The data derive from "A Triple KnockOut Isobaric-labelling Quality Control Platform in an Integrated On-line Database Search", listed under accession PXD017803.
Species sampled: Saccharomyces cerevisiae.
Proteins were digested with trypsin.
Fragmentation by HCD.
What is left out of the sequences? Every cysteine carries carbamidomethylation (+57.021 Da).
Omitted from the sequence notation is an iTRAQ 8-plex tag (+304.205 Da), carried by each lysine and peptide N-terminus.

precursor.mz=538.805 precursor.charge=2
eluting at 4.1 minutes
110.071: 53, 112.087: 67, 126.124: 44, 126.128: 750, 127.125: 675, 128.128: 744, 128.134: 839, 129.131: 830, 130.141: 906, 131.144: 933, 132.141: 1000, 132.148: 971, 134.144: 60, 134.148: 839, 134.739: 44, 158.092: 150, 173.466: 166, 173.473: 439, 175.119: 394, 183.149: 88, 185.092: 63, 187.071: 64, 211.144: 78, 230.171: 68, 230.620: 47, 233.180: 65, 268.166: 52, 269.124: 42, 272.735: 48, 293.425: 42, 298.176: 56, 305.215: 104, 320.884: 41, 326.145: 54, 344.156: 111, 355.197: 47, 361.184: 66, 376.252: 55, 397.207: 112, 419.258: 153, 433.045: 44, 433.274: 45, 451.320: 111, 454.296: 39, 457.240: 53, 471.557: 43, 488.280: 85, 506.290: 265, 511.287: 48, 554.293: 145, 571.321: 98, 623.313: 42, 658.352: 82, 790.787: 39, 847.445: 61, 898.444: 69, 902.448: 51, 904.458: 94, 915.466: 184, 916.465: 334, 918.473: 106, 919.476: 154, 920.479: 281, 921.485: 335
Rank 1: NSPLGER (0.90)
Modifications: only the fixed ones; Molecular formula: C38[13C]7H77N14[15N]O15; Calculated monoisotopic mass: 1075.5929 Da; Bond coverage: 4 of 6; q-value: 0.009; Protein: Mitochondrial import inner membrane translocase subunit TIM17 (TIM17, P39515); Position in protein: 40-46; Protein's organism: Saccharomyces cerevisiae; Neutral mass: 1075.595 Da; Order not fixed by the main ion series: P3-L4, G5-E6
Fragment ions: 175.12 (y1), 506.29 (b2), 419.26 (b1), 158.09 (y1-NH3), 554.29 (y5-NH3), 344.16 (y3-NH3), 305.22 (cleaved tag), 571.32 (y5), 488.28 (b2-H2O), 658.35 (y6), 112.09 (immonium R-NH3), 361.18 (y3), 457.24 (y4-NH3)